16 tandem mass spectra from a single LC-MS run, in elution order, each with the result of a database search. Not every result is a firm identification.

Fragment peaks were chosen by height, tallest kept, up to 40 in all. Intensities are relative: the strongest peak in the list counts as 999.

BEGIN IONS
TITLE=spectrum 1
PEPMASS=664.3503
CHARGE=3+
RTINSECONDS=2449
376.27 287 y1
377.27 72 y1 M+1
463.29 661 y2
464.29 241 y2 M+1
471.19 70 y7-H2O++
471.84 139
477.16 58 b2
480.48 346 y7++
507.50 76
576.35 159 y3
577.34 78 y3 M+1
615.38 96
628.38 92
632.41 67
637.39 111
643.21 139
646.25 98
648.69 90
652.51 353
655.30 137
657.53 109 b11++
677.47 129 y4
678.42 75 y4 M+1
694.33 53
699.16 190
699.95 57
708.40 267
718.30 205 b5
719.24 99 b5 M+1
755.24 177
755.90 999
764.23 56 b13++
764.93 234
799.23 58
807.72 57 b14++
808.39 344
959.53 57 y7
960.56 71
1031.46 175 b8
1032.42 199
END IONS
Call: [TMT6plex]-C[Carbamidomethyl]SPGSPTDPNATLSK[TMT6plex] via the M+1 peak [95%]
Formula: C78[13C]8H142N20[15N]2O29S | Monoisotopic mass: 1989.0243 Da | Neutral mass: 1990.029 Da (M+1 peak) | Order not shown by the fragments: C1-S2, P3-S5, P6-D8, P9-A11

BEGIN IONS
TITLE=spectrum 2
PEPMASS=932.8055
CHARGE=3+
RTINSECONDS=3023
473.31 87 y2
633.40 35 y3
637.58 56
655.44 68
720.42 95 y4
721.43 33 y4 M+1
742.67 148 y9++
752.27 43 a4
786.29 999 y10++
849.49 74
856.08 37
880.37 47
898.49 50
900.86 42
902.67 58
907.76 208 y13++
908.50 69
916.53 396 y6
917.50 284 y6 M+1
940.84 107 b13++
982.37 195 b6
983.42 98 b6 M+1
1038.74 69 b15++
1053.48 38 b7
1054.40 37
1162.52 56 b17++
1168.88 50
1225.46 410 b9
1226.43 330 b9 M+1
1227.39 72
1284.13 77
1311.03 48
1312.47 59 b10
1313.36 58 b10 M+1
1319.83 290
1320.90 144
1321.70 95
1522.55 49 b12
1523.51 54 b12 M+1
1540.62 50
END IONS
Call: [TMT6plex]-TEC[Carbamidomethyl]C[Carbamidomethyl]SDAGDSPLK[TMT6plex]PVSC[Carbamidomethyl]PK[TMT6plex] via the M+1 peak [99%]
Formula: C108[13C]12H198N27[15N]3O39S3 | Monoisotopic mass: 2794.3908 Da | Neutral mass: 2795.395 Da (M+1 peak) | Order not shown by the fragments: T1-D6, G8-D9, P11-L12, P14-V15, P18-K19

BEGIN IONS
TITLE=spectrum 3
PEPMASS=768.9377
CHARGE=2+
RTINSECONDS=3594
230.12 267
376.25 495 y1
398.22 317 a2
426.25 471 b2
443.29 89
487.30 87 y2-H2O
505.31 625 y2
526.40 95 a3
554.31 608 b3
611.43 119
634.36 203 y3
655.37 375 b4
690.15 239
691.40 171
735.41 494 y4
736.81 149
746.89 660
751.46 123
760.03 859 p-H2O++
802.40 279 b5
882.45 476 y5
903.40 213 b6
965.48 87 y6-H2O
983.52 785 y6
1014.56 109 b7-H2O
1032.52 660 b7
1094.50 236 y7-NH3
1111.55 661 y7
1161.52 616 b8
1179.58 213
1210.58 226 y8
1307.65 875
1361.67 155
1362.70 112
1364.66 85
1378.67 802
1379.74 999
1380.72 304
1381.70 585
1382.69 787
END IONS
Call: [TMT6plex]-PVQTFTEEK[TMT6plex] [99%]
Formula: C64[13C]8H115N13[15N]2O21 | Monoisotopic mass: 1535.8601 Da | Neutral mass: 1535.861 Da | Order not shown by the fragments: none

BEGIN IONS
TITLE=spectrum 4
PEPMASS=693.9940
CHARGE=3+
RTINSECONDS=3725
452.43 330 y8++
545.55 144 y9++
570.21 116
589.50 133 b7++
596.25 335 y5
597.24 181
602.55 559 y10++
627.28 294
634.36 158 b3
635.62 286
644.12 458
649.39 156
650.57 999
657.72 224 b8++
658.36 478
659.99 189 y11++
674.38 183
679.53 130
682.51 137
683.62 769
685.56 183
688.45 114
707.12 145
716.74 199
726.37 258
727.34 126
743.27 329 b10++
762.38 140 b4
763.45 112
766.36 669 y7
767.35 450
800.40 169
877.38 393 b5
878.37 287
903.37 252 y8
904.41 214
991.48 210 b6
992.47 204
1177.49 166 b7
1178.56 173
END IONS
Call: [TMT6plex]-EFQQN[Deamidated]NWHAVGC[Carbamidomethyl]GFR [85%]; alternatively [TMT6plex]-EFQQNN[Deamidated]WHAVGC[Carbamidomethyl]GFR [5%]
Positional isomers that this scan does not fully resolve.
Formula: C89[13C]4H131N26[15N]O26S | Monoisotopic mass: 2078.9584 Da | Neutral mass: 2078.960 Da | Order not shown by the fragments: E1-Q3, A9-V10, G11-R15

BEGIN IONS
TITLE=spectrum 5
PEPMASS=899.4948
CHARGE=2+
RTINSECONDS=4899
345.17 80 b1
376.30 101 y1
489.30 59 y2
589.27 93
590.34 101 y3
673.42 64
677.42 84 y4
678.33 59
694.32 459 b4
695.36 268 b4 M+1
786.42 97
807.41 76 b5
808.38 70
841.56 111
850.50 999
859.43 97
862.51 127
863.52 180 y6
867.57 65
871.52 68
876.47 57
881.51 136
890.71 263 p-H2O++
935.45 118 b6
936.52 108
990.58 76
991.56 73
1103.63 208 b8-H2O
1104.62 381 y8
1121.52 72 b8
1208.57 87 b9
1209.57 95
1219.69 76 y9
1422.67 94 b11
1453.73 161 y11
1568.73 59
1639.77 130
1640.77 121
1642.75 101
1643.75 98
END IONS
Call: [TMT6plex]-DSFDLQGQ[Deamidated]STLK[TMT6plex] [40%]; alternatively [TMT6plex]-DSFDLQ[Deamidated]GQSTLK[TMT6plex] [40%]; alternatively [TMT6plex]-DSFDLQGQSTLK[TMT6plex] via the M+1 peak [10%]
The 1 Da shift has two readings: isotope or deamidation.
Neutral mass: 1796.975 Da

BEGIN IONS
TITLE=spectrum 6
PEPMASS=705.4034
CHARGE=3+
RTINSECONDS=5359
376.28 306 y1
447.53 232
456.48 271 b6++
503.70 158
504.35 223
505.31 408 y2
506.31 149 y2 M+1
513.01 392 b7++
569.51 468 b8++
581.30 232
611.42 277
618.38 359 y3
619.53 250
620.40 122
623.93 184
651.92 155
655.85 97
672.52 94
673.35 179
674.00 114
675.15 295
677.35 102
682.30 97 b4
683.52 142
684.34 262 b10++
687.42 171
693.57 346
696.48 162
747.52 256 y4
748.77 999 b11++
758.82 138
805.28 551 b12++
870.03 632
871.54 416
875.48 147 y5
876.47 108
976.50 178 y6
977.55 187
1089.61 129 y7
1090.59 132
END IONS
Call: [TMT6plex]-DSLHQTILTQELEK[TMT6plex] via the M+1 peak [95%]
Formula: C87[13C]8H159N21[15N]2O30 | Monoisotopic mass: 2112.1832 Da | Neutral mass: 2113.188 Da (M+1 peak) | Order not shown by the fragments: D1-H4, Q5-T6

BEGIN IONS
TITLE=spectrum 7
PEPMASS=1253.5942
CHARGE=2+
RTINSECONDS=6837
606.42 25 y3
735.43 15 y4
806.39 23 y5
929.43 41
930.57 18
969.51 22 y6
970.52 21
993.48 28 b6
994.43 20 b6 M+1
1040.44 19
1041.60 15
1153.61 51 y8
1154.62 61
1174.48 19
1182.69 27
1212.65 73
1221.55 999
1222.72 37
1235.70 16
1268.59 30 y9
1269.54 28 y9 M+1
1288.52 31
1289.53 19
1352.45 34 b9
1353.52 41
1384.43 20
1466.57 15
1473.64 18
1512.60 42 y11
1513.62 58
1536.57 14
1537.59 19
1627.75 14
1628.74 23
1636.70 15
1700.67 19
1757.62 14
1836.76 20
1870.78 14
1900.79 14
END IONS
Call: [TMT6plex]-M[Oxidation]QMLEDEDDLAYAETEK[TMT6plex] via the M+1 peak [50%]; alternatively [TMT6plex]-MQ[Deamidated]M[Oxidation]LEDEDDLAYAETEK[TMT6plex] [20%]; alternatively [TMT6plex]-MQM[Oxidation]LEDEDDLAYAETEK[TMT6plex] via the M+1 peak [20%]
Neutral mass: 2505.174 Da (M+1 peak)

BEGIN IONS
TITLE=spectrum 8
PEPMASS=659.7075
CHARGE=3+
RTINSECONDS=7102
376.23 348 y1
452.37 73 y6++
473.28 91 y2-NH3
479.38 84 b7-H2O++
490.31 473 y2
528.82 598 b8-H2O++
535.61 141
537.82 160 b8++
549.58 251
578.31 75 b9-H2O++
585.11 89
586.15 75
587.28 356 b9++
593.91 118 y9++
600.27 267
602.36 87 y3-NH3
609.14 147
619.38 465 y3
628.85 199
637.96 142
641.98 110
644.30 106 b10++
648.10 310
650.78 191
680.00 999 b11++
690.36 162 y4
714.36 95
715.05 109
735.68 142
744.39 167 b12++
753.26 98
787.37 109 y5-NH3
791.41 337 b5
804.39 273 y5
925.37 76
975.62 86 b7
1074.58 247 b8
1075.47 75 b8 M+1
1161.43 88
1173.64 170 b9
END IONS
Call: [TMT6plex]-LIN[Deamidated]GYPSVVNAENK[TMT6plex] [95%]
Formula: C83[13C]8H147N19[15N]2O27 | Monoisotopic mass: 1976.0984 Da | Neutral mass: 1976.101 Da | Order not shown by the fragments: L1-Y5, P6-S7

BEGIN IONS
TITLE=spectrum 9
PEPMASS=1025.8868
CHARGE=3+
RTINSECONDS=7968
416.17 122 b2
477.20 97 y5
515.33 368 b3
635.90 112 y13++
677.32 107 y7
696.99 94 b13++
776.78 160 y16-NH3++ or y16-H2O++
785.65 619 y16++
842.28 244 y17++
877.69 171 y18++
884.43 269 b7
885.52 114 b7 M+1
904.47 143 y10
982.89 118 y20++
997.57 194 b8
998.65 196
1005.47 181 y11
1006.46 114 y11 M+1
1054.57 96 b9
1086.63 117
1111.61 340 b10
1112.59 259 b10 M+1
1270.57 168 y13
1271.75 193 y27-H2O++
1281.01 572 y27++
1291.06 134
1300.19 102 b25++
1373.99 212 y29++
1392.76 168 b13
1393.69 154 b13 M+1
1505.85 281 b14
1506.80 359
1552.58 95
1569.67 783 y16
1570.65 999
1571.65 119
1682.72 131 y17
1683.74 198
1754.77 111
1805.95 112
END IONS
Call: [TMT6plex]-VSVPSGQIGGPIALPSDHQTGGLSIGASSR via the M+1 peak [85%]; alternatively [TMT6plex]-VSVPSGQIGGPIALPSDHQ[Deamidated]TGGLSIGASSR [10%]
The 1 Da shift has two readings: isotope or deamidation.
Formula: C129[13C]4H221N38[15N]O44 | Monoisotopic mass: 3073.6359 Da | Neutral mass: 3074.639 Da (M+1 peak) | Order not shown by the fragments: P4-Q7, P11-I12, P15-D17, H18-Q19, G21-L23, S24-I25, G26-R30

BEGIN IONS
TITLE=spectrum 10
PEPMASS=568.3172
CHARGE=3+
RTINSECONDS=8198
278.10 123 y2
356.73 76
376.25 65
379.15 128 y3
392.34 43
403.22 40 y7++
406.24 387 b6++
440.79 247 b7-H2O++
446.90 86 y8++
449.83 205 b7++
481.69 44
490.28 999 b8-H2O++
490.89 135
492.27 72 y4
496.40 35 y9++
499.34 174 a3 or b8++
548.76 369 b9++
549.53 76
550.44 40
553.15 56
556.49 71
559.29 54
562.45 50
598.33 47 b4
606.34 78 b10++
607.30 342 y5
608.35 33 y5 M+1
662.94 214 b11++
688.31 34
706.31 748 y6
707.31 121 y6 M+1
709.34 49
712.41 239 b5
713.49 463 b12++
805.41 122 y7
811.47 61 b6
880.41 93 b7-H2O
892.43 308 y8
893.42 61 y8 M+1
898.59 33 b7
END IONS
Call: [TMT6plex]-VPTANVSVVDLTCR [99%]
Formula: C70[13C]4H128N19[15N]O23S | Monoisotopic mass: 1701.9286 Da | Neutral mass: 1701.930 Da | Order not shown by the fragments: V1-A4, C13-R14

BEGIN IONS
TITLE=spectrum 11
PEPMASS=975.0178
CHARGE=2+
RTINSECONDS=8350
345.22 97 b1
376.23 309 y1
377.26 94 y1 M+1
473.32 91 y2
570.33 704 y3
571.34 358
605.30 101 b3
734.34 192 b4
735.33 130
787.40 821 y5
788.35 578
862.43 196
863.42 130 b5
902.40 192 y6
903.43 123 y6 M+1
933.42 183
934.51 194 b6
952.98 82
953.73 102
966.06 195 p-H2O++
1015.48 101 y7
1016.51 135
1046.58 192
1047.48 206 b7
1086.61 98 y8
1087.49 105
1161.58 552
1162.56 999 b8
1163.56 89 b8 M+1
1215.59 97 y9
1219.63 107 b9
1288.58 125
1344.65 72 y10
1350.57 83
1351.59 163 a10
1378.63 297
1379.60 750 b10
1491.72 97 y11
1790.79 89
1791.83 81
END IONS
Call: [TMT6plex]-DLFEQ[Deamidated]ALDGC[Carbamidomethyl]PPK[TMT6plex] [55%]; alternatively [TMT6plex]-DLFEQALDGC[Carbamidomethyl]PPK[TMT6plex] via the M+1 peak [35%]
The 1 Da shift has two readings: isotope or deamidation.
Neutral mass: 1948.021 Da

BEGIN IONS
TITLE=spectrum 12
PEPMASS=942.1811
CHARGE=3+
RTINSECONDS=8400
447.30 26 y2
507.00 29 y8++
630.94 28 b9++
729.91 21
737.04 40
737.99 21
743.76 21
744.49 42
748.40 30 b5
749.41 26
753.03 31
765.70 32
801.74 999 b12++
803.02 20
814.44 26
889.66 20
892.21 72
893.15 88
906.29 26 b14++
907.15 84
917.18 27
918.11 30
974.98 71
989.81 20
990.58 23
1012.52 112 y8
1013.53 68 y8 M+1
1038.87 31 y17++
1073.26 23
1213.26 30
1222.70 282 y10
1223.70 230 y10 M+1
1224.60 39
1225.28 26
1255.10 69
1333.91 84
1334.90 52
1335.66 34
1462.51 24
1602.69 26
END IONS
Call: [TMT6plex]-GLSFNPVC[Carbamidomethyl]RPEDPLPGPSNIAK[TMT6plex] via the M+1 peak [90%]
Formula: C120[13C]8H205N31[15N]2O36S | Monoisotopic mass: 2822.5155 Da | Neutral mass: 2823.521 Da (M+1 peak) | Order not shown by the fragments: G1-N5, P6-R9, P10-D12, P13-L14, P15-I20, A21-K22

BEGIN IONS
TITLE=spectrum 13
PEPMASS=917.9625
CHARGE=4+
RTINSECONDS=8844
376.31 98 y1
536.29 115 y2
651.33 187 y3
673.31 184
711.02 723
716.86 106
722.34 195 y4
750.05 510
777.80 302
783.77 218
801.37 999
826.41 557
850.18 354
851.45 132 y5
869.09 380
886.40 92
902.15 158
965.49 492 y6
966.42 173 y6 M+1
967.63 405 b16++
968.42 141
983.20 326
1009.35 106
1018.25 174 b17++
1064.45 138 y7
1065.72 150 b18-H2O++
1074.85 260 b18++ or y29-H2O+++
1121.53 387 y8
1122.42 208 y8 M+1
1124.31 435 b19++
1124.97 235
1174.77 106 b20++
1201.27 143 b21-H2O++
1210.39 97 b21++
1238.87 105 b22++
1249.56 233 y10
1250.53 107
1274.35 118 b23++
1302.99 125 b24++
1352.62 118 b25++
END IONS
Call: [TMT6plex]-TPLHYAAANGSYQC[Carbamidomethyl]AVTLVTAGAGVNEADC[Carbamidomethyl]K[TMT6plex] via the M+1 peak [90%]; alternatively [TMT6plex]-TPLHYAAAN[Deamidated]GSYQC[Carbamidomethyl]AVTLVTAGAGVNEADC[Carbamidomethyl]K[TMT6plex] [5%]
The 1 Da shift has two readings: isotope or deamidation.
Formula: C152[13C]8H253N41[15N]2O51S2 | Monoisotopic mass: 3666.8176 Da | Neutral mass: 3667.821 Da (M+1 peak) | Order not shown by the fragments: T1-V16, L18-V19

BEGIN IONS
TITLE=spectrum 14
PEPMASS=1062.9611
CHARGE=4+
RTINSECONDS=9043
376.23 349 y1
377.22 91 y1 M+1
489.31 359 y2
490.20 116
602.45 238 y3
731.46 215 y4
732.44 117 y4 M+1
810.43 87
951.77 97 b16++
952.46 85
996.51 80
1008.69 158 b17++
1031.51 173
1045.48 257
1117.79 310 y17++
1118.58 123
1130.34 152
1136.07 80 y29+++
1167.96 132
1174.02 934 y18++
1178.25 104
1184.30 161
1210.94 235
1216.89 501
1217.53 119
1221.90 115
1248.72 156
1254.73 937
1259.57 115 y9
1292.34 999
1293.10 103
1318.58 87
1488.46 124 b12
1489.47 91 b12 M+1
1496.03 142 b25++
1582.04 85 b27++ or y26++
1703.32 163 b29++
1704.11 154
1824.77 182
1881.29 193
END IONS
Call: [TMT6plex]-MES[Phospho]EGGADDSAEEGDLLDDDDNEDRGDDQLELIK[TMT6plex] [50%]; alternatively [TMT6plex]-MESEGGADDS[Phospho]AEEGDLLDDDDNEDRGDDQLELIK[TMT6plex] [30%]
Positional isomers that this scan does not fully resolve.
Neutral mass: 4247.815 Da

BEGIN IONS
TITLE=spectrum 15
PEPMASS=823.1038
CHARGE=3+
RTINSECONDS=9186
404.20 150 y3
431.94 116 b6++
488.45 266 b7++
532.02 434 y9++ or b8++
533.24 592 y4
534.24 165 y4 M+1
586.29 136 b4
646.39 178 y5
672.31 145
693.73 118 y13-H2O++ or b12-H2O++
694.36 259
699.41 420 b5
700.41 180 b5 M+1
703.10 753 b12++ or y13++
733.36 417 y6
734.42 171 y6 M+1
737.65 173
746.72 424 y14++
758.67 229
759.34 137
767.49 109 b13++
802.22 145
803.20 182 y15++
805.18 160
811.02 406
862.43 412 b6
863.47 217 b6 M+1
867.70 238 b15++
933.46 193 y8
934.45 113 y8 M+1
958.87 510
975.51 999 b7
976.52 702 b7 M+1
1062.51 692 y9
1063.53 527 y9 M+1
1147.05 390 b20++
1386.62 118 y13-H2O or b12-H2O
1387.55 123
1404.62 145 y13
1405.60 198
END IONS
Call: [TMT6plex]-EGAVLYISPSGTELSSLEQTR via the M+1 peak [99%]
Formula: C104[13C]4H177N26[15N]O38 | Monoisotopic mass: 2465.2852 Da | Neutral mass: 2466.290 Da (M+1 peak) | Order not shown by the fragments: E1-V4, P9-T12, L14-S15, Q19-T20

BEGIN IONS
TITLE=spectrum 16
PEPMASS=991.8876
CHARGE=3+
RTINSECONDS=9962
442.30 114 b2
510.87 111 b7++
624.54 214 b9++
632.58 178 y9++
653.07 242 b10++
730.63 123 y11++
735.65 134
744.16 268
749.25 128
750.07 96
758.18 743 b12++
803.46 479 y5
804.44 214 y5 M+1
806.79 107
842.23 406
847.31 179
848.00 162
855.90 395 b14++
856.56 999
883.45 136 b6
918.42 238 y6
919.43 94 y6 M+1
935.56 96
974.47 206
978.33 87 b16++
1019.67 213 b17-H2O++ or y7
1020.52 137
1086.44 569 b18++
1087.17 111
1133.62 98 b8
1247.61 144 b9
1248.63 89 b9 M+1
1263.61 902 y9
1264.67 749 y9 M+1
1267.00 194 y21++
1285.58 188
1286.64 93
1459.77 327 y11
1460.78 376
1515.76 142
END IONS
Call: [TMT6plex]-VIPSQEHLNGPLPVPFTN[Deamidated]GEIQK[TMT6plex] [95%]
Formula: C130[13C]8H219N31[15N]2O39 | Monoisotopic mass: 2972.6377 Da | Neutral mass: 2972.641 Da | Order not shown by the fragments: V1-I2, P3-E6, P11-L12, P13-V14, P15-F16, G19-K23

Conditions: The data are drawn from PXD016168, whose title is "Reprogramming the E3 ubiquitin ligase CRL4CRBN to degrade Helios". The material is from Homo sapiens. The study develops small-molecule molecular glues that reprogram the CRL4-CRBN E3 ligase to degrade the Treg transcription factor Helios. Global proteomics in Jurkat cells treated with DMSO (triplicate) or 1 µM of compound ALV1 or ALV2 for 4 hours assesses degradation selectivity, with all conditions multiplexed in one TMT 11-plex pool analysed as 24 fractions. Sample conditions: run type: fraction series; strain: Jurkat; material: cells; health: T-cell acute lymphoblastic leukemia cell line; time: 4 hours; tmt channels: vehicle (DMSO) x3, ALV1 1 µM, ALV2 1 µM; fraction: 4. Cleavage enzyme: trypsin. Instrument = Orbitrap Fusion Lumos; fragmentation = CID. Fragment m/z values are accurate only to about 0.5.